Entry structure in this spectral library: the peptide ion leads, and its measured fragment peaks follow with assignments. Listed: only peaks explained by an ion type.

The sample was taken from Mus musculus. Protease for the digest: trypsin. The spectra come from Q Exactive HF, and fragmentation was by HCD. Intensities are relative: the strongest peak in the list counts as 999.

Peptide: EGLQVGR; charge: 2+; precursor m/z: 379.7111
72.081	44	imm. V
84.045	55	imm. E-H2O
86.097	999	imm. L/I
101.071	76	imm. Q
102.055	51	a1
143.118	35	internal-GL-CO
169.060	36	b2-H2O
171.113	32	internal-GL
175.119	51	y1
187.071	38	b2
232.140	275	y2
242.150	35	internal-LQ
282.144	56	b3-H2O
299.171	64	internal-GLQ
331.208	237	y3
410.202	35	b4-H2O
442.240	129	y4-NH3
459.266	235	y4
Reliability: 0.98